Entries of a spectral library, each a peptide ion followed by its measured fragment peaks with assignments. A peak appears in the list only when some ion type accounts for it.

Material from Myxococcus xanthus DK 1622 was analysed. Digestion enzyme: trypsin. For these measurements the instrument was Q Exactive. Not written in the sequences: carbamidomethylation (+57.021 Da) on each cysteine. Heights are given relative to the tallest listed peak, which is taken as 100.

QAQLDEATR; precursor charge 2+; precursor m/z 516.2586
86.097, 100 = imm(L/I)
175.119, 94 = y1
101.071, 93 = a1
84.045, 70 = imm(E-H2O)
88.040, 46 = imm(D)
704.349, 32 = y6
102.055, 30 = imm(E)
507.249, 26 = prec-H2O++
183.077, 25 = b2-NH3
311.136, 25 = b3-NH3
685.316, 23 = b6
200.103, 23 = b2
74.061, 14 = imm(T)
347.202, 13 = y3
112.088, 13 = imm(R-NH3)
172.108, 13 = a2
591.275, 12 = y5
Match probability: 99%

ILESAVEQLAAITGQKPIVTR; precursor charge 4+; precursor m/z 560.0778
585.373, 100 = y5
999.599, 63 = y9
592.362, 56 = y11++
627.882, 54 = y12++
500.302, 53 = y9++
199.181, 52 = a2
898.549, 47 = y8
227.175, 35 = b2
175.119, 29 = y1
157.134, 26 = int LA-CO
240.098, 26 = int EQ-H2O
556.844, 25 = y10++
613.356, 24 = b6
514.288, 23 = b5
185.128, 23 = int LA
713.466, 23 = y6
870.458, 21 = b8
171.113, 20 = int AV
243.134, 20 = int LE
684.420, 20 = y13++
256.165, 20 = int LAA
258.109, 18 = int EQ
215.140, 16 = int IT
401.204, 15 = int LESA
211.144, 9 = int PI
197.128, 9 = int IT-H2O
330.166, 9 = int LES
387.190, 8 = int ESAV
229.119, 8 = int VE
201.123, 8 = int VT
287.135, 7 = int TGQ
Match probability: 99%